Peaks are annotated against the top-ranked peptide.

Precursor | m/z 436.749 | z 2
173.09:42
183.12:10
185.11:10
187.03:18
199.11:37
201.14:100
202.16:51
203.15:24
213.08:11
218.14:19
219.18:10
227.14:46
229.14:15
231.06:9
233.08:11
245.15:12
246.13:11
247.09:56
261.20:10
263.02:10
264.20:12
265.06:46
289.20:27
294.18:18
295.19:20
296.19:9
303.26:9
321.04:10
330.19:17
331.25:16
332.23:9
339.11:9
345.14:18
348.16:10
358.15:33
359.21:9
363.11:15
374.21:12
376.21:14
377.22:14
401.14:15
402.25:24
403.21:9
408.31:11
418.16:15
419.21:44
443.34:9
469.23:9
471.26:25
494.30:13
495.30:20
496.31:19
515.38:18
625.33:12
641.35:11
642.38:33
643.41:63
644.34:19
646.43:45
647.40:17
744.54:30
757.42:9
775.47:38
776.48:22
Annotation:
218.14: y2 +AK
289.20: y3 +A
402.25: y4 +I
515.38: y5 +L
646.43: y6 +M
775.47: y7 +E
227.14: b2 +PE
358.15: b3 +M
471.26: b4 +L
757.42: y7-H2O
199.11: a2
330.19: a3
359.21: b3 13C
403.21: y4 13C
647.40: y6 13C
776.48: y7 13C
Suggested sequence: PEMLIAAK - 99%
Chemical formula: C39H69N9O11S
Calculated monoisotopic mass: 871.4837 Da
Matched intensity: 29%
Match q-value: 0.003

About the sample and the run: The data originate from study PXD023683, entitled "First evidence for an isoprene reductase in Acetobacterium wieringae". Conditions of this sample: organism: enrichment culture (Acetobacterium wieringae and Comamonas sp.); material: cells; medium: H2/bicarbonate minimal medium; treatment: isoprene; time: 10 days. The protease used was trypsin. Spectra from Orbitrap Fusion Lumos, fragmentation method HCD. Low-resolution MS/MS; allow 0.5 m/z on fragment masses.